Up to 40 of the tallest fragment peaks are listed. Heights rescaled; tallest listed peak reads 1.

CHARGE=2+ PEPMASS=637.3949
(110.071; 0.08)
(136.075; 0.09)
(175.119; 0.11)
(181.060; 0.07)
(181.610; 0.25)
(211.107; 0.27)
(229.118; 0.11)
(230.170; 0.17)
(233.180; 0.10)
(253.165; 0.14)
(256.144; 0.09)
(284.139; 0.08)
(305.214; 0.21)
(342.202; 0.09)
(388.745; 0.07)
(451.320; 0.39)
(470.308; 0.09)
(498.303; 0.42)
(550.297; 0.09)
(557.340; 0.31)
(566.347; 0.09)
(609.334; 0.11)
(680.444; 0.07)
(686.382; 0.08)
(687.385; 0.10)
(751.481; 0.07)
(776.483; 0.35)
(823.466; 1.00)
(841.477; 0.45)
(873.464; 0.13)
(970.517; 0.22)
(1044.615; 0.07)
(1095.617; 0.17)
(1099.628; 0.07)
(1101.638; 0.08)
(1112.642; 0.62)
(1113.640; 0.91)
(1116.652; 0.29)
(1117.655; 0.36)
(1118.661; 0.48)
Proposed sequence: [+42.0106]-SVLRPLDK[+304.2071]
Assignment confidence: high
PTMs: acetylation on the N-terminus and a TMTpro tag on K8 | Chemical formula: C51[13C]7H101N13[15N]2O16 | Theoretical neutral mass: 1272.7726 Da | Precursor error: +2.1 ppm | Explained intensity: 34% | Bonds covered: 5 of 7 | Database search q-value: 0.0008 | Species: Homo sapiens | Stretches of unproven order: S1-V2, P5-L6
Matched peaks:
(110.071; 0.08) "?"
(136.075; 0.09) "?"
(175.119; 0.11) "?"
(181.060; 0.07) "?"
(181.610; 0.25) "?"
(211.107; 0.27) "b2-H2O"
(229.118; 0.11) "b2"
(230.170; 0.17) "?"
(233.180; 0.10) "?"
(253.165; 0.14) "?"
(256.144; 0.09) "?"
(284.139; 0.08) "?"
(305.214; 0.21) "whole tag"
(342.202; 0.09) "b3"
(388.745; 0.07) "y4++"
(451.320; 0.39) "y1"
(470.308; 0.09) "a4"
(498.303; 0.42) "b4"
(550.297; 0.09) "?"
(557.340; 0.31) "?"
(566.347; 0.09) "y2"
(609.334; 0.11) "?"
(680.444; 0.07) "?"
(686.382; 0.08) "?"
(687.385; 0.10) "?"
(751.481; 0.07) "?"
(776.483; 0.35) "y4"
(823.466; 1.00) "b7"
(841.477; 0.45) "?"
(873.464; 0.13) "?"
(970.517; 0.22) "?"
(1044.615; 0.07) "?"
(1095.617; 0.17) "?"
(1099.628; 0.07) "?"
(1101.638; 0.08) "?"
(1112.642; 0.62) "?"
(1113.640; 0.91) "?"
(1116.652; 0.29) "?"
(1117.655; 0.36) "?"
(1118.661; 0.48) "?"

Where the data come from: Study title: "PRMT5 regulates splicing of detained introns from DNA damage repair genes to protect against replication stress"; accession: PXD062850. Source organism: Homo sapiens. The sample: material: Merkel cell carcinoma cells. The protease used was trypsin. How were the spectra acquired? On Orbitrap Eclipse, using HCD.